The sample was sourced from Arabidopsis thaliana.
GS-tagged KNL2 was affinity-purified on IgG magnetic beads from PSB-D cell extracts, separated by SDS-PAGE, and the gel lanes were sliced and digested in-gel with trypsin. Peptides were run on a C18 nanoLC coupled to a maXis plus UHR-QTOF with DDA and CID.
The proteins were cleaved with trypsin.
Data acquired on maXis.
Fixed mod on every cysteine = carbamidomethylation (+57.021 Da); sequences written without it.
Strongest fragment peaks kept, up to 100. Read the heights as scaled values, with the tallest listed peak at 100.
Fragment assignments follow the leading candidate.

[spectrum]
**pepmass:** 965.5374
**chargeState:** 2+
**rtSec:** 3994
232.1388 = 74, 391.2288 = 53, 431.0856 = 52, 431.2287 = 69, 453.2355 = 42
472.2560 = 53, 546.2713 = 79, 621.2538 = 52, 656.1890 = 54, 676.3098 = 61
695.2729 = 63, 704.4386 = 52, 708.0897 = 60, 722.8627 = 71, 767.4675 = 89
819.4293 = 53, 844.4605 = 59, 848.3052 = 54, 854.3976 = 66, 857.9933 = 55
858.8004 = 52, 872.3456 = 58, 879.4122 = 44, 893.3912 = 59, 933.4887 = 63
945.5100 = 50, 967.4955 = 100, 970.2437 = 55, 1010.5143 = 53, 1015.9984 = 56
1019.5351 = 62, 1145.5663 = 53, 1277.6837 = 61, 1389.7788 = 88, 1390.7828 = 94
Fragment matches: y2 232.14 | y6 704.44 | b7 767.47 | y12 1389.78 | y12 isotope 1390.78
Peptide call: DLAQLLIDEQSLLVFGR
Probability: 90%
Mods: none | Mass error: +1.6 ppm | Intensity explained: 18% | Bonds covered: 4 of 16 | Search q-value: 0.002 | Stretches of unproven order: D1-L5, D8-S11, L12-F15, G16-R17